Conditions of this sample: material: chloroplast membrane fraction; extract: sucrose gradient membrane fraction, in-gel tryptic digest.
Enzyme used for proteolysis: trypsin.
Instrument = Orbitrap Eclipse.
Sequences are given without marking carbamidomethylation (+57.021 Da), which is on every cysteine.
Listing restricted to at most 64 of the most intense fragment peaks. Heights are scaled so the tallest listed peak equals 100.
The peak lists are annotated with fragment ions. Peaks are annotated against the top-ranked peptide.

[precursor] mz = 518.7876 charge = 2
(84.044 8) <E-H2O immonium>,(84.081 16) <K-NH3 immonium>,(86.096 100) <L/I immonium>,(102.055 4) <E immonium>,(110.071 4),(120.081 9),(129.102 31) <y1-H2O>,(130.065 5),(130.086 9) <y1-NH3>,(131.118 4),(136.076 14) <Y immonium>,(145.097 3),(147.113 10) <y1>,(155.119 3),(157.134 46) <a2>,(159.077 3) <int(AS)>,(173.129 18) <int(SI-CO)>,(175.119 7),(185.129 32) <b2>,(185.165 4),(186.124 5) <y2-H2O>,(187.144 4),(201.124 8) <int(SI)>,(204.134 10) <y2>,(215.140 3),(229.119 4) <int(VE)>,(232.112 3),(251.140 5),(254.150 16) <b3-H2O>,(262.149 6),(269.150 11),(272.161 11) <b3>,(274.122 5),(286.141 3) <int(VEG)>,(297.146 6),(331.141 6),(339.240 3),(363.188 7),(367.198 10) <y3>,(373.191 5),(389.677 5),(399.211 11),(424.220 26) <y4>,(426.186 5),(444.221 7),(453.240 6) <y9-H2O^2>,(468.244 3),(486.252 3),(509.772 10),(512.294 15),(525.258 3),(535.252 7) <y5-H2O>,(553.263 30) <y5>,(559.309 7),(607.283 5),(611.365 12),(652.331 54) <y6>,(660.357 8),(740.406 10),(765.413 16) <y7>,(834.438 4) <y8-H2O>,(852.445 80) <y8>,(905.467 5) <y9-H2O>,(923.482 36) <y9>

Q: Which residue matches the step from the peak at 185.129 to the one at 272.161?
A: The peaks are 87.032 apart, matching serine (S) with residue mass 87.032.

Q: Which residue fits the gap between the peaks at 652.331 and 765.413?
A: The match is leucine or isoleucine (L/I): gap 113.082, residue mass 113.084.

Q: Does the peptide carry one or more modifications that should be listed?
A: Negative.

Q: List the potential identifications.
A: {"IASIVEGYGK": "99%"}

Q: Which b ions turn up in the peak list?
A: b2 and b3.

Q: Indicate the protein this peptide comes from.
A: allantoinase (KIW84_015483, A0A9D5H0T8, Pisum sativum), residues 76 to 85.

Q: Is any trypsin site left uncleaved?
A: Missed cleavages: none.